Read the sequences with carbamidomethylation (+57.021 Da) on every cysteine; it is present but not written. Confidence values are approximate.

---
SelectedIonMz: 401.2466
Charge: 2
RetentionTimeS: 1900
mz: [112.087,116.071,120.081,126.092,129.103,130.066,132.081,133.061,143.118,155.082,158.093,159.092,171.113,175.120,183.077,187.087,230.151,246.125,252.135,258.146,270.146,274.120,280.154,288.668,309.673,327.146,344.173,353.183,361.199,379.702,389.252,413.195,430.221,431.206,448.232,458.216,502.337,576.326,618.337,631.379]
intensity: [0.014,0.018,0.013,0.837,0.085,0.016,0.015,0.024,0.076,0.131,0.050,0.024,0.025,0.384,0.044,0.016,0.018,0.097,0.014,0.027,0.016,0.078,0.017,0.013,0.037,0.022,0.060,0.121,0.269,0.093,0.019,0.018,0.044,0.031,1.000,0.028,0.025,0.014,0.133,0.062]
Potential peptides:
* AVELITR (confidence 90%)
Modifications: none | Formula: C35H64N10O11 | Calculated mass: 800.4756 Da | Intensity explained: 16% | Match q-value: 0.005 | Protein: Anaphase-promoting complex subunit CDC16 (CDC16, P09798) | Species: Saccharomyces cerevisiae
Peak identities: imm. R-NH3 (112.087), a2 (143.118), y1-NH3 (158.093), b2 (171.113), y1 (175.120), y3 (389.252), y4 (502.337), y5 (631.379)

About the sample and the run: The origin of the sample is Saccharomyces cerevisiae. Recorded for this sample: material: cells; medium: medium lacking leucine and uracil. Enzyme used for proteolysis: trypsin. Fragment spectra were generated by HCD and measured on Orbitrap Eclipse.